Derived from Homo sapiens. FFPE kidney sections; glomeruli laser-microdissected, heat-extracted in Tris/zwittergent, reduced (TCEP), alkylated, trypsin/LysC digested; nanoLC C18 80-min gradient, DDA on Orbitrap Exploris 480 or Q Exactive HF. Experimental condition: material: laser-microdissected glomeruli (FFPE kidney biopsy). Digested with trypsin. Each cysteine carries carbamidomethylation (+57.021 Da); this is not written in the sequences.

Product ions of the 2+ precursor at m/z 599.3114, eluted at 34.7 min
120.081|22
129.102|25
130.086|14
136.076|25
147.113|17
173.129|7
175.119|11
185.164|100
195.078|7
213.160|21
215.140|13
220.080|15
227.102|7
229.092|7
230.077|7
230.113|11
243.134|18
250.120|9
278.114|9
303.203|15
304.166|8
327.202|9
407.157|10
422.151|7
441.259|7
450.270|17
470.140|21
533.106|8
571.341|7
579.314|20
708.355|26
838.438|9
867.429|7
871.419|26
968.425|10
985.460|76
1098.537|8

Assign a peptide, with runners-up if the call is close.
* VINYEEFK(+27.99)K (90%)

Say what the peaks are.
120.081: imm F, 129.102: y1-H2O, 130.086: y1-NH3, 136.076: imm Y, 147.113: y1, 185.164: a2, 213.160: b2, 250.120: internal-NY-CO, 278.114: internal-NY, 303.203: y2, 304.166: internal-FK(+27.99), 327.202: b3, 407.157: internal-NYE, 450.270: y3, 579.314: y4, 708.355: y5, 871.419: y6, 968.425: y7-NH3, 985.460: y7, 1098.537: y8